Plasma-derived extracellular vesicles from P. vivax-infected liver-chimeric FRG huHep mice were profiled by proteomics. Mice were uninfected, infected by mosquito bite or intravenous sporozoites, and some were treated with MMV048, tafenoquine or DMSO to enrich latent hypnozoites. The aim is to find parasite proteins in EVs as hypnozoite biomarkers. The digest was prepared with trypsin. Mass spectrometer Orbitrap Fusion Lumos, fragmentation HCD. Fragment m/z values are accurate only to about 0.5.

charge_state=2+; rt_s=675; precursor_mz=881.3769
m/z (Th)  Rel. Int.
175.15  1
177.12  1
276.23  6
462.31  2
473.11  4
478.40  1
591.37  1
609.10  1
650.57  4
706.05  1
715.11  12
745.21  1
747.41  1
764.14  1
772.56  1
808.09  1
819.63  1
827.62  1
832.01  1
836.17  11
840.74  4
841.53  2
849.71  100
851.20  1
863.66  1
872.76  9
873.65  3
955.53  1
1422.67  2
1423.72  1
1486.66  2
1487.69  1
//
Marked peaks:
y1: 175.15
y2: 276.23
y4: 462.31
y12^2: 650.57
y13^2: 715.11
y6: 747.41
p-H2O^2: 872.76
b14: 1486.66
b14 13C: 1487.69
ID: M[Oxidation]ADEAGSEAHREGETR
Confidence: 0.99
Also possible: none found
Modifications: oxidation on M1
Formula: C67H108N24O30S
Monoisotopic mass: 1760.7384 Da
Matched intensity: 20%
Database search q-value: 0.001
Order not shown by the fragments: M1-D3, A5-H10, R11-E12, G13-E14